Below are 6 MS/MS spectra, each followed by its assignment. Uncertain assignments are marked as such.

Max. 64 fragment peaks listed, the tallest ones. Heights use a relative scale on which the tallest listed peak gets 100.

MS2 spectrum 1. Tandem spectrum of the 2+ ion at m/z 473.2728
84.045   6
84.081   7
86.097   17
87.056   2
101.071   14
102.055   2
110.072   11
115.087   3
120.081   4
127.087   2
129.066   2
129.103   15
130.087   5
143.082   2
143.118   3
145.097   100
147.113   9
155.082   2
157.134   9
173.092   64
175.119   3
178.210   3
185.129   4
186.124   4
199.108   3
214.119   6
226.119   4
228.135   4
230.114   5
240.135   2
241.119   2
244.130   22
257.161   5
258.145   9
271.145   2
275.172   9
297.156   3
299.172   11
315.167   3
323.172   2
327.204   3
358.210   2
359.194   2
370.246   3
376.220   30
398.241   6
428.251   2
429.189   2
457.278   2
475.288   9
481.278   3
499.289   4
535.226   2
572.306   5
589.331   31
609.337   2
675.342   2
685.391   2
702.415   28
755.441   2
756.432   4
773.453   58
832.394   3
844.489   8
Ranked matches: unassigned

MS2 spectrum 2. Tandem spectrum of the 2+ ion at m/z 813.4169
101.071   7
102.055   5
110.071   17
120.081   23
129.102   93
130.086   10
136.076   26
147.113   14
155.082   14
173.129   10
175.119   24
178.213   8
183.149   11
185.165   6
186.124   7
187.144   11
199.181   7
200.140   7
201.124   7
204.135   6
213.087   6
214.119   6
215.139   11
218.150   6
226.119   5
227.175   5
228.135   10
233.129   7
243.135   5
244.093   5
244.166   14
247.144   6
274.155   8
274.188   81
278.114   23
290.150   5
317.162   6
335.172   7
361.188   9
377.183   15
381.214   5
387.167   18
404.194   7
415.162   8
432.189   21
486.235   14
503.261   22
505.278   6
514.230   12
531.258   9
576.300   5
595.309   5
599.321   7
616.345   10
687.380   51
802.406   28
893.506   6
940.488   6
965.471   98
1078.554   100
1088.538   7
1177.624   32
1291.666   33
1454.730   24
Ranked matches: unidentified

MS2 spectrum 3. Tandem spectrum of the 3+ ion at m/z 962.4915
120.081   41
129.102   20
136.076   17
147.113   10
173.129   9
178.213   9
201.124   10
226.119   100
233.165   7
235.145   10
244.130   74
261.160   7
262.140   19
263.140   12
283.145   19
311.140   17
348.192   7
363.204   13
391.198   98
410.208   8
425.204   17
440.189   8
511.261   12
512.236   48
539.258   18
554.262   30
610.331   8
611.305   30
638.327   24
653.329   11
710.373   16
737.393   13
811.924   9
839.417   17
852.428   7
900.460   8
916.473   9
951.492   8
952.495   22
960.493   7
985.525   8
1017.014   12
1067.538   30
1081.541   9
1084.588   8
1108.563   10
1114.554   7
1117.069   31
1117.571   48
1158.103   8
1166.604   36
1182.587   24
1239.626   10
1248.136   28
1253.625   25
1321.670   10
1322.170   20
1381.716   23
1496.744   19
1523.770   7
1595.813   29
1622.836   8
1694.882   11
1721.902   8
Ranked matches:
* [+42.0106]-SLFYVVTNSHVVDKATELEVVSYDK picked at isotope +1 (confidence 0.90)
Elemental formula: C131H202N30O43; Explained intensity: 66%; Bonds covered: 22 of 24
Interpreted peaks: 147.11 is y1, 262.14 is y2, 425.20 is y3, 512.24 is y4, 611.31 is y5, 710.37 is y6, 839.42 is y7, 952.50 is y8, 1081.54 is y9, 1182.59 is y10, 1253.63 is y11, 1381.72 is y12, 1496.74 is y13, 1595.81 is y14, 1694.88 is y15, 916.47 is y16(2+), 1017.01 is y18(2+), 1067.54 is y19(2+), 1117.07 is y20(2+), 1166.60 is y21(2+), 1248.14 is y22(2+), 1321.67 is y23(2+), 129.10 is y1-H2O, 244.13 is y2-H2O, 1108.56 is y20-NH3(2+), 1158.10 is y21-NH3(2+), 1239.63 is y22-NH3(2+), 173.13 is int(VT-CO), 201.12 is int(VT), 233.17 is int(LF-CO), 235.15 is int(YV-CO), 261.16 is int(LF), 263.14 is int(YV), 283.15 is int(FY-CO), 311.14 is int(FY), 410.21 is int(FYV), 440.19 is int(TNSH), 120.08 is imm. F, 136.08 is imm. Y, 1117.57 is y20(2+) isotope, 1322.17 is y23(2+) isotope

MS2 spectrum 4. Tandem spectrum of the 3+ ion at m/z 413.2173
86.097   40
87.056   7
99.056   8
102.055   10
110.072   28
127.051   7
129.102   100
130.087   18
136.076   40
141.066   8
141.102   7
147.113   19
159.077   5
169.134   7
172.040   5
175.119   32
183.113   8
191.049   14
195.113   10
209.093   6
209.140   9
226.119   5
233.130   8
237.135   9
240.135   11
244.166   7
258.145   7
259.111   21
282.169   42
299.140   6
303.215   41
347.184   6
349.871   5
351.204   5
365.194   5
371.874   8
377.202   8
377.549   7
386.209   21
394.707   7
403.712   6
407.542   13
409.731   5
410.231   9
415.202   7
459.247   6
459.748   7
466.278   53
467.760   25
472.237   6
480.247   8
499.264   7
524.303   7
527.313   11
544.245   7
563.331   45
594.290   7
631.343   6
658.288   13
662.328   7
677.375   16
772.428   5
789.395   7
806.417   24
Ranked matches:
* [+42.0106]-M[+15.9949]IKENPYKR picked at isotope +1 (confidence 0.90)
Elemental formula: C54H89N15O16S; Explained intensity: 47%; Bonds covered: 8 of 8
Interpreted peaks: 175.12 is y1, 303.22 is y2, 466.28 is y3, 563.33 is y4, 282.17 is y4(2+), 677.38 is y5, 806.42 is y6, 403.71 is y6(2+), 467.76 is y7(2+), 524.30 is y8(2+), 349.87 is y8(3+), 789.40 is y6-NH3, 394.71 is y6-H2O(2+), 459.25 is y7-NH3(2+), 240.14 is int(KE-H2O), 258.15 is int(KE), 86.10 is imm. L/I, 87.06 is imm. N, 102.06 is imm. E, 136.08 is imm. Y, 459.75 is y7-NH3(2+) isotope

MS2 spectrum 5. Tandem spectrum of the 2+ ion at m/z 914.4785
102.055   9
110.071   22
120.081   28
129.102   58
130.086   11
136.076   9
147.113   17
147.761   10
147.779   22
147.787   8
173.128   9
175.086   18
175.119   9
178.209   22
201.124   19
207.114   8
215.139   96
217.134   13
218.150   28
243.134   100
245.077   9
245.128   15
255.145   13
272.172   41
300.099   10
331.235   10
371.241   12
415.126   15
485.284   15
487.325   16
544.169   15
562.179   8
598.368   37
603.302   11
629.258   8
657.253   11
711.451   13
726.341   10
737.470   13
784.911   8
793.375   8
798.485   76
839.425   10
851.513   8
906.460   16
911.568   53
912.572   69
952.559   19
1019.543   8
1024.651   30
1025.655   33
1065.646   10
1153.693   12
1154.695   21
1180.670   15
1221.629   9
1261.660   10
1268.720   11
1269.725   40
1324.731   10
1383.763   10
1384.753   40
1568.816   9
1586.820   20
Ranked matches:
* LEW[+15.9949]DDELLSILNVPR (confidence 0.99)
Elemental formula: C82H130N20O27; Explained intensity: 46%; Bonds covered: 12 of 14
Interpreted peaks: 175.12 is y1, 272.17 is y2, 371.24 is y3, 485.28 is y4, 598.37 is y5, 711.45 is y6, 798.49 is y7, 911.57 is y8, 1024.65 is y9, 1153.69 is y10, 1268.72 is y11, 243.13 is b2, 255.15 is y2-NH3, 657.25 is b5-H2O, 215.14 is a2, 173.13 is int(LS-CO), 201.12 is int(LS), 245.08 is int(DE), 562.18 is int(EW[+15.9949]DD), 102.06 is imm. E, 1025.66 is y9 isotope

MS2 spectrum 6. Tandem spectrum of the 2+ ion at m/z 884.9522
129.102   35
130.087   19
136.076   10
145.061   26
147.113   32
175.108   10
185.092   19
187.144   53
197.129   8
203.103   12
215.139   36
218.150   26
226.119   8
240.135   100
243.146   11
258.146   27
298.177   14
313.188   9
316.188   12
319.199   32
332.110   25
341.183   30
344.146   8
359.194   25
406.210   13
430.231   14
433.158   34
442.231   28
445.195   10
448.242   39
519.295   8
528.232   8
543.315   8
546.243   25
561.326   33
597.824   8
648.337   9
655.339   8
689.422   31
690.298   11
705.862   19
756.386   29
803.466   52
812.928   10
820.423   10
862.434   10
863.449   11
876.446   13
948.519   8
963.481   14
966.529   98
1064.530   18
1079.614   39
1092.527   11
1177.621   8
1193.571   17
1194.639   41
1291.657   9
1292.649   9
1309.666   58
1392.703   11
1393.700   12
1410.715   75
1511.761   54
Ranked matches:
* [+42.0106]-TLTTDDIYNKIETAK picked at isotope +1 (confidence 0.90)
Elemental formula: C77H126N18O29; Explained intensity: 73%; Bonds covered: 14 of 14
Interpreted peaks: 147.11 is y1, 218.15 is y2, 319.20 is y3, 448.24 is y4, 561.33 is y5, 689.42 is y6, 803.47 is y7, 966.53 is y8, 1079.61 is y9, 1194.64 is y10, 597.82 is y10(2+), 1309.67 is y11, 655.34 is y11(2+), 1410.72 is y12, 705.86 is y12(2+), 1511.76 is y13, 756.39 is y13(2+), 812.93 is y14(2+), 129.10 is y1-H2O, 130.09 is y1-NH3, 430.23 is y4-H2O, 543.32 is y5-H2O, 948.52 is y8-H2O, 1177.62 is y10-NH3, 1291.66 is y11-H2O, 1292.65 is y11-NH3, 1392.70 is y12-H2O, 1393.70 is y12-NH3, 175.11 is int(TT-CO), 185.09 is int(TT-H2O), 187.14 is int(LT-CO), 197.13 is int(LT-H2O), 203.10 is int(TT), 215.14 is int(LT), 243.15 is int(NK), 298.18 is int(LTT-H2O), 316.19 is int(LTT), 332.11 is int(TDD), 344.15 is int(DDI), 406.21 is int(YNK), 433.16 is int(TTDD), 445.20 is int(TDDI), 519.30 is int(IYNK), 136.08 is imm. Y

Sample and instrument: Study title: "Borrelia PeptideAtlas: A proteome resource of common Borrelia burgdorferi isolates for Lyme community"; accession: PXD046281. Origin (species): Borreliella burgdorferi.